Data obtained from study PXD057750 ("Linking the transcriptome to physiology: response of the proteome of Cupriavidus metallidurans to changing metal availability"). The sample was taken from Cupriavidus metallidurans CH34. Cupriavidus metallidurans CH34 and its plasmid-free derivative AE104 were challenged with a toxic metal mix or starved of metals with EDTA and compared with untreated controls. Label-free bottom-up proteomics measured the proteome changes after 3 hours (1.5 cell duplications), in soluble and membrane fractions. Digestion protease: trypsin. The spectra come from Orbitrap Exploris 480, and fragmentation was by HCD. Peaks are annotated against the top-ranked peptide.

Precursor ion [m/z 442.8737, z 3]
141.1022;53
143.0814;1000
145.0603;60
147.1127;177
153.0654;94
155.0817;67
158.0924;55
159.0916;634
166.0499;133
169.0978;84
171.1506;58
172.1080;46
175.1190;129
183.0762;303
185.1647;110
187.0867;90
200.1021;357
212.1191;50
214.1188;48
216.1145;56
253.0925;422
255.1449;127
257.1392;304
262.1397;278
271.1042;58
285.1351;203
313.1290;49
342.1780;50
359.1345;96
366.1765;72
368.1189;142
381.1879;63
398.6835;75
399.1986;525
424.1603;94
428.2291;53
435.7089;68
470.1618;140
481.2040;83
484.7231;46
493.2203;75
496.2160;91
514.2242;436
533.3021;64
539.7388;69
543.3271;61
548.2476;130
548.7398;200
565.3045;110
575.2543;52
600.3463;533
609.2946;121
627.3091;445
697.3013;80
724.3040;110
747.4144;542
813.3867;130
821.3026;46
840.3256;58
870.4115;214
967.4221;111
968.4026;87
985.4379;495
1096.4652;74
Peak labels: b2+ (143.0814), W immonium (159.0916), y3+ (399.1986), y8+ (985.4379), y5+ (627.3091), b6+ (514.2242), int. DH (253.0925), y3++ (200.1021), y2+ (262.1397), y7+ (870.4115), y9-NH3++ (548.7398), y1+ (147.1127), int. DHD (368.1189), b8+ (813.3867), y9-H2O++ (548.2476), y5-H2O+ (609.2946), y8-H2O+ (967.4221), int. N(deam)GW (359.1345), b6-H2O+ (496.2160), y8-NH3+ (968.4026), int. LDHD (481.2040), y6-NH3++ (398.6835), y8++ (493.2203), y9-NH3+ (1096.4652), int. LDH (366.1765), y7++ (435.7089), y3-H2O+ (381.1879), b4+ (342.1780), b3+ (214.1188)
Best hit: AAAQN(deam)GWLDHDK
Confidence in the match: 0.99
Mods: deamidation on N5
Formula: C57H83N17O20
Calculated monoisotopic mass: 1325.6000 Da
Mass error: -0.6 ppm
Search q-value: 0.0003
Observed mass: 1325.599 Da
Order not shown by the fragments: none